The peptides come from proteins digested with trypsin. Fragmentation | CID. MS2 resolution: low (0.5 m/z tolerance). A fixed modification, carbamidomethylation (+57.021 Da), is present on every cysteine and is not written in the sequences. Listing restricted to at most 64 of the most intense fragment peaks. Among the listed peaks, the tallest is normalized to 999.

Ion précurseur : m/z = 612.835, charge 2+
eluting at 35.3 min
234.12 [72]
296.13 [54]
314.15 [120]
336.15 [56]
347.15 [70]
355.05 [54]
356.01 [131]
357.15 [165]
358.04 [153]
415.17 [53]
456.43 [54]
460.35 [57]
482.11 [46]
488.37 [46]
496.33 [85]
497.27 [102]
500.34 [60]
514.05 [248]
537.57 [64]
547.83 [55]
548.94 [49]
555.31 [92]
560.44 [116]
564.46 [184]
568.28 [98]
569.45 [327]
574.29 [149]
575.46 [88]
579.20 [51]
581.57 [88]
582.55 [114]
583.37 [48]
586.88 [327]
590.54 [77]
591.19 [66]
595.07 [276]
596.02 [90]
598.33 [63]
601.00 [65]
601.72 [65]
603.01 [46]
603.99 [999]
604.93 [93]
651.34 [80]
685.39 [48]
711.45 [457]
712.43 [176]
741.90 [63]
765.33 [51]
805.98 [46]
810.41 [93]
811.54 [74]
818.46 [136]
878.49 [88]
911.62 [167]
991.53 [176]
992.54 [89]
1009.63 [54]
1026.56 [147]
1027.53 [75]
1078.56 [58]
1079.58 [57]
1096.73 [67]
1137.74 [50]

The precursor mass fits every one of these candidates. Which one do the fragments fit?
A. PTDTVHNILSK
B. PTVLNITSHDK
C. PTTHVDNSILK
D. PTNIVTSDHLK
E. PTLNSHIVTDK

PTDTVHNILSK, listed as A.

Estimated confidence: firm
Interpreted peaks:
234.12	y2
347.15	y3
460.35	y4
574.29	y5
711.45	y6
810.41	y7
911.62	y8
456.43	y8(2+)
1026.56	y9
514.05	y9(2+)
564.46	y10(2+)
314.15	b3
415.17	b4
651.34	b6
765.33	b7
878.49	b8
991.53	b9
1078.56	b10
1009.63	y9-NH3
555.31	y10-H2O(2+)
296.13	b3-H2O
496.33	b5-H2O or b9(2+)
603.99	precursor-H2O(2+)
712.43	y6 M+1
992.54	b9 M+1
1027.53	y9 M+1